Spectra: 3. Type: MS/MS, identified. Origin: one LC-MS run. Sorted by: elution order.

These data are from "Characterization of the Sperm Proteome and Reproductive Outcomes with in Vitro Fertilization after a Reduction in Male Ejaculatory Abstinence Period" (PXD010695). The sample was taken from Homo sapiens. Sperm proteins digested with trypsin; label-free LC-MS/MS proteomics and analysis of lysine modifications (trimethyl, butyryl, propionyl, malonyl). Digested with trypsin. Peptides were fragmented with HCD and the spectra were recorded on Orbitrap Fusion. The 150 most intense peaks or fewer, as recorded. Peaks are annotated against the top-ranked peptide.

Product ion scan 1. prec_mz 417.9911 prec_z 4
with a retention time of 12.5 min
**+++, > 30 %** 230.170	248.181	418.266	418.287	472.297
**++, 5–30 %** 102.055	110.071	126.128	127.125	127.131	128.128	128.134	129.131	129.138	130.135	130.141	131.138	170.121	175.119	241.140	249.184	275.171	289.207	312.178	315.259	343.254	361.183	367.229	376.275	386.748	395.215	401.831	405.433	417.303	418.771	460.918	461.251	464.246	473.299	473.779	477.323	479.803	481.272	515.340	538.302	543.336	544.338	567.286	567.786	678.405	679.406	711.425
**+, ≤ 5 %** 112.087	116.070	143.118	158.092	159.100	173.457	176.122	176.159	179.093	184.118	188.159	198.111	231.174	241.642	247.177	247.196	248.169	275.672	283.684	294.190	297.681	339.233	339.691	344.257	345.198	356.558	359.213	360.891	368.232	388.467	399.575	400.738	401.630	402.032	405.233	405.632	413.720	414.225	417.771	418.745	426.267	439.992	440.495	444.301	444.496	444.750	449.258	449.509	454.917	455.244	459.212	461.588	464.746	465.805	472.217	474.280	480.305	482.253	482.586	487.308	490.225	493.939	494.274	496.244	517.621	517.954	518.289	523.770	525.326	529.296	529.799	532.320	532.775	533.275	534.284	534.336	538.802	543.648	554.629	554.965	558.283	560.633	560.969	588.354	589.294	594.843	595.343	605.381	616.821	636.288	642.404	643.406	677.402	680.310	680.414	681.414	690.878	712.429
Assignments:
175.119  y1
361.183  y3
490.225  y4
589.294  y5
473.779  y6++
538.302  y7++
594.843  y8++
367.229  b1
184.118  b1++
481.272  b2
241.140  b2++
297.681  b3++
360.891  b5+++
158.092  y1-NH3
472.217  y4-H2O
529.296  y7-H2O++
464.246  b2-NH3
532.320  b5-NH3++
339.233  a1
102.055  imm E
110.071  imm H
112.087  imm R-NH3
230.170  whole tag
126.128  reporter
127.125  reporter
127.131  reporter
128.128  reporter
128.134  reporter
129.131  reporter
129.138  reporter
130.135  reporter
130.141  reporter
131.138  reporter
176.122  y1 13C
231.174  whole tag 13C
241.642  b2++ 13C
368.232  b1 13C
474.280  y6++ 13C
529.799  y7-H2O++ 13C
538.802  y7++ 13C
595.343  y8++ 13C
Possible peptides:
- [TMT6plex]-HNLEK[TMT6plex]VEGER - 99%
Chemical formula: C66[13C]8H123N19[15N]2O22 | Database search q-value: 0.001 | From protein: Rho-associated protein kinase 1 (ROCK1, Q13464) | Neutral mass: 1667.935 Da

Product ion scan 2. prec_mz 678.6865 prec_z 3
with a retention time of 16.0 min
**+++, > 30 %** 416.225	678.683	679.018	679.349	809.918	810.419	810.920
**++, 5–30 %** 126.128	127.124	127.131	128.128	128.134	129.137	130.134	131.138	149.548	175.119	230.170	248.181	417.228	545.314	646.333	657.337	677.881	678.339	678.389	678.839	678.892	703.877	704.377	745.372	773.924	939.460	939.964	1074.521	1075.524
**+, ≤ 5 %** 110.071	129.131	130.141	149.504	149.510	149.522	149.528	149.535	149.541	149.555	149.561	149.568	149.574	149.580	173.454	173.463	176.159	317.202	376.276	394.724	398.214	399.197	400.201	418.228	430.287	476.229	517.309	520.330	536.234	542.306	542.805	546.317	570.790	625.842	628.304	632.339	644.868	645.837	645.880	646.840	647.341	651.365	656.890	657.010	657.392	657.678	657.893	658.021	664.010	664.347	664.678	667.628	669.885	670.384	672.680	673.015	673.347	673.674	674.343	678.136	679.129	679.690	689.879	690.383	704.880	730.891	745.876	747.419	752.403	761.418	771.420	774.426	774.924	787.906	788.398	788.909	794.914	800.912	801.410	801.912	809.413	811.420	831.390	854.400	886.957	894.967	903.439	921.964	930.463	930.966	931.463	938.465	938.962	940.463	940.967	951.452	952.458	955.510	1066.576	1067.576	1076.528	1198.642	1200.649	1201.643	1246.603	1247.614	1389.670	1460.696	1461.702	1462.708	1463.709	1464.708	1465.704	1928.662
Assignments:
175.119  y1
416.225  y4
628.304  y6
854.400  y8
951.452  y9
476.229  y9++
1246.603  y12
745.372  y14++
317.202  b1
430.287  b2
545.314  b3
632.339  b4
394.724  b5++
542.306  b8++
703.877  b11++
752.403  b12++
809.918  b13++
886.957  b15++
930.463  b16++
398.214  y4-H2O
399.197  y4-NH3
771.420  b5-NH3
1066.576  b8-NH3
800.912  b13-H2O++
801.410  b13-NH3++
921.964  b16-NH3++
672.680  parent-H2O+++
673.015  parent-NH3+++
678.683  parent+++
536.234  internal PPEPD
230.170  whole tag
126.128  reporter
127.124  reporter
127.131  reporter
128.128  reporter
128.134  reporter
129.131  reporter
129.137  reporter
130.134  reporter
130.141  reporter
131.138  reporter
400.201  y4-NH3 13C
417.228  y4 13C
418.228  y4 13C2
542.805  b8++ 13C
546.317  b3 13C
673.347  parent-NH3+++ 13C
679.018  parent+++ 13C
679.349  parent+++ 13C2
704.377  b11++ 13C
704.880  b11++ 13C2
745.876  y14++ 13C
801.912  b13-NH3++ 13C
810.419  b13++ 13C
810.920  b13++ 13C2
811.420  b13++ 13C3
930.966  b16++ 13C
931.463  b16++ 13C2
952.458  y9 13C
1067.576  b8-NH3 13C
1247.614  y12 13C
Possible peptides:
- [TMT6plex]-SLDSRPPTPPEPDPGSR - 99%
Chemical formula: C84[13C]4H141N24[15N]O30 | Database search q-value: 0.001 | From protein: Cytosolic 5'-nucleotidase 1B (NT5C1B, Q96P26) | Neutral mass: 2033.038 Da

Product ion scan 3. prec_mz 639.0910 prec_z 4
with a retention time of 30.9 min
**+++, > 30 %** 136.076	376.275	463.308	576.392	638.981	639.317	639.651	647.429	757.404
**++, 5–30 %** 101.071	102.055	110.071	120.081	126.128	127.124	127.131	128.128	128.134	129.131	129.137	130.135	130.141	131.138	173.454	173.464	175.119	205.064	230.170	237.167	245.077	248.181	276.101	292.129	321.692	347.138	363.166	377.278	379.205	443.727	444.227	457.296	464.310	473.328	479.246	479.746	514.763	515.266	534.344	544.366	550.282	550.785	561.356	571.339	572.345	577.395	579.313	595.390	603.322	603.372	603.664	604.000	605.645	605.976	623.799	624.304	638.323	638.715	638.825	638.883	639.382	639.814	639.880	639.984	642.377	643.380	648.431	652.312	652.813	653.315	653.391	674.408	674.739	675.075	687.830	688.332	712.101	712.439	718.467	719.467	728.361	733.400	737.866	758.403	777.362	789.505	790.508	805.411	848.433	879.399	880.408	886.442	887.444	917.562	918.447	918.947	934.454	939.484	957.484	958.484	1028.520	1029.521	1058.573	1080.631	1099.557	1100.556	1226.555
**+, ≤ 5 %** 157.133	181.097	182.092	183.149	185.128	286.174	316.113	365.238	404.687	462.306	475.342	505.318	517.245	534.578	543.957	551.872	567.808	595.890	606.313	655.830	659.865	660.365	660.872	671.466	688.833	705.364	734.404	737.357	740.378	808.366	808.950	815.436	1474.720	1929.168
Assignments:
376.275  y1
463.308  y2
576.392  y3
647.429  y4
718.467  y5
789.505  y6
917.562  y7
1080.631  y8
457.296  b2
571.339  b3
642.377  b4
757.404  b5
886.442  b6
957.484  b7
1028.520  b8
1099.557  b9
740.378  b5-NH3
157.133  internal AL-CO
185.128  internal AL
205.064  internal M[Oxidation]G
245.077  internal DE
276.101  internal AM[Oxidation]G
292.129  internal YQ
316.113  internal ADE
347.138  internal AAM[Oxidation]G
363.166  internal YQA
101.071  imm Q
102.055  imm E
136.076  imm Y
230.170  whole tag
126.128  reporter
127.124  reporter
127.131  reporter
128.128  reporter
128.134  reporter
129.131  reporter
129.137  reporter
130.135  reporter
130.141  reporter
131.138  reporter
377.278  y1 13C
464.310  y2 13C
572.345  b3 13C
577.395  y3 13C
643.380  b4 13C
648.431  y4 13C
719.467  y5 13C
758.403  b5 13C
790.508  y6 13C
887.444  b6 13C
958.484  b7 13C
1029.521  b8 13C
1100.556  b9 13C
Possible peptides:
- [TMT6plex]-NINADEAAAM[Oxidation]GAVYQAAALSK[TMT6plex] - 99%
Chemical formula: C104[13C]8H183N27[15N]2O36S | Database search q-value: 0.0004 | From protein: Hypoxia up-regulated protein 1 (HYOU1, Q9Y4L1) | Neutral mass: 2552.335 Da